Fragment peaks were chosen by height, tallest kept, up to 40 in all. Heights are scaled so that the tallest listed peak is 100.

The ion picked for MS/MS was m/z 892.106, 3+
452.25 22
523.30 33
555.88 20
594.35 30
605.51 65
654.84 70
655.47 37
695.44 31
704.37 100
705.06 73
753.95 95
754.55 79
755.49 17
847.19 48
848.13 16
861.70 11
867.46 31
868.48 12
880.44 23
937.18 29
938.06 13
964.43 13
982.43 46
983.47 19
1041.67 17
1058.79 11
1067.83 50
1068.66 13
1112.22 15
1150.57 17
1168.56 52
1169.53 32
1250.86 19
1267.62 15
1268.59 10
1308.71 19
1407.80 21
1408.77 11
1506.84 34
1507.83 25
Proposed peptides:
  [TMTpro]-SFESPEEVVVVWDN[Deamidated]GTAANYR, 0.95
PTMs: a TMTpro tag on the N-terminus and deamidation on N14; Theoretical neutral mass: 2673.2883 Da; Intensity explained: 70%; Cleavages seen: 12 of 20; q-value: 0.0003; From protein: E3 ubiquitin-protein ligase MIB1 (MIB1, Q86YT6); Residues: 41-61
Fragment ions: y_3 452.25, y_4 523.30, b_7²⁺ 555.88, y_5 594.35, b_8²⁺ 605.51, b_9²⁺ 654.84, y_6 695.44, b_10²⁺ 704.37, b_11²⁺ 753.95, b_12²⁺ 847.19, y_8 867.46, y_8 13C 868.48, y_9-H2O 964.43, y_9 982.43, y_9 13C 983.47, b_18²⁺ 1112.22, y_10-H2O 1150.57, y_10 1168.56, y_10 13C 1169.53, b_20²⁺ 1250.86, y_11 1267.62, y_11 13C 1268.59, b_9 1308.71, b_10 1407.80, b_10 13C 1408.77, b_11 1506.84, b_11 13C 1507.83

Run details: Sample from Homo sapiens. The protein sample was treated with trypsin for digestion. How were the spectra acquired? On Orbitrap Fusion, using CID. Fragment m/z values are accurate only to about 0.5.